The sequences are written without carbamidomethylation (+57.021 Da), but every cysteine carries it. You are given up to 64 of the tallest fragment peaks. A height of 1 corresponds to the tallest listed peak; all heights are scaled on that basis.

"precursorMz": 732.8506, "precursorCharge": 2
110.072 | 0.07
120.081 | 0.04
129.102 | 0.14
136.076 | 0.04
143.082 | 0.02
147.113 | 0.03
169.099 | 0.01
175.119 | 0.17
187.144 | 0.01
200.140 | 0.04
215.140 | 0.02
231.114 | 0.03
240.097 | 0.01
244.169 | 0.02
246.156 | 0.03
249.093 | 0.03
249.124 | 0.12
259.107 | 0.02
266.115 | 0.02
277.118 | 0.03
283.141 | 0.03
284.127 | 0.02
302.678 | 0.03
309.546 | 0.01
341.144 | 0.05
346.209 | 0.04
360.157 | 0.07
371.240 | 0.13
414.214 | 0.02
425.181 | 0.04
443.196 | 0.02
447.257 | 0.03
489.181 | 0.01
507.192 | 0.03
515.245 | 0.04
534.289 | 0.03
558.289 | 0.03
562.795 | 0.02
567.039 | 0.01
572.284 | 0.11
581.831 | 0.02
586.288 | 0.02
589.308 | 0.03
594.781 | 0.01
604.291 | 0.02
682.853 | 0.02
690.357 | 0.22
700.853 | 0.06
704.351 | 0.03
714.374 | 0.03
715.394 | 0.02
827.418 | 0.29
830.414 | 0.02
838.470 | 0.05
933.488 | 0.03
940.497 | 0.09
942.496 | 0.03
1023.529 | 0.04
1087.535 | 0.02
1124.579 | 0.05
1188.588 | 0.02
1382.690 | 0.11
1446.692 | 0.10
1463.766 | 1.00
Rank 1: EFTM(ox)LHTW(diox)PVR 0.90
Modified residues: oxidation on M4 and dioxidation on W8
Calculated monoisotopic mass: 1463.6867 Da
Mass error: -0.1 ppm
Cleavages seen: 8 of 10
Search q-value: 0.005
Protein match: V-type proton ATPase catalytic subunit A (LOC100842214, I1GVU2)
Species: Brachypodium distachyon
Precursor neutral mass: 1463.687 Da
Order not fixed by the main ion series: E1-F2, P9-V10
Fragment assignments:
110.072 | 0.07 imm(H)
120.081 | 0.04 imm(F)
129.102 | 0.14 none
136.076 | 0.04 none
143.082 | 0.02 none
147.113 | 0.03 none
169.099 | 0.01 none
175.119 | 0.17 y1
187.144 | 0.01 none
200.140 | 0.04 none
215.140 | 0.02 none
231.114 | 0.03 none
240.097 | 0.01 none
244.169 | 0.02 none
246.156 | 0.03 none
249.093 | 0.03 none
249.124 | 0.12 a2
259.107 | 0.02 b2-H2O
266.115 | 0.02 none
277.118 | 0.03 b2
283.141 | 0.03 none
284.127 | 0.02 none
302.678 | 0.03 none
309.546 | 0.01 none
341.144 | 0.05 none
346.209 | 0.04 none
360.157 | 0.07 b3-H2O
371.240 | 0.13 y3
414.214 | 0.02 y6++
425.181 | 0.04 none
443.196 | 0.02 none
447.257 | 0.03 none
489.181 | 0.01 none
507.192 | 0.03 b4-H2O
515.245 | 0.04 none
534.289 | 0.03 none
558.289 | 0.03 none
562.795 | 0.02 none
567.039 | 0.01 none
572.284 | 0.11 y4-NH3
581.831 | 0.02 none
586.288 | 0.02 y9-NH3++
589.308 | 0.03 y4
594.781 | 0.01 none
604.291 | 0.02 none
682.853 | 0.02 none
690.357 | 0.22 y5
700.853 | 0.06 parent-CH4SO++
704.351 | 0.03 none
714.374 | 0.03 none
715.394 | 0.02 none
827.418 | 0.29 y6
830.414 | 0.02 none
838.470 | 0.05 none
933.488 | 0.03 none
940.497 | 0.09 y7
942.496 | 0.03 none
1023.529 | 0.04 none
1087.535 | 0.02 y8
1124.579 | 0.05 y9-CH4SO
1188.588 | 0.02 y9
1382.690 | 0.11 none
1446.692 | 0.10 none
1463.766 | 1.00 none

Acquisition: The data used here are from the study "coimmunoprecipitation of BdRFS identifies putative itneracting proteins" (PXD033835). The sample originates from Brachypodium distachyon. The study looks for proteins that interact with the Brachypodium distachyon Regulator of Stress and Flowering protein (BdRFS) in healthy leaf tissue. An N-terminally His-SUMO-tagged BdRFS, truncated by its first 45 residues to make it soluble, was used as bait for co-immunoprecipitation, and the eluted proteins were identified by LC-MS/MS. Sample conditions: material: leaf; health: healthy; extract: co-immunoprecipitation eluate, in-gel trypsin digest. Digestion: trypsin. Measurements were performed with Q Exactive HF as the instrument. The peak lists were processed by MaxQuant, which moves fragments of known charge to their 1+ m/z.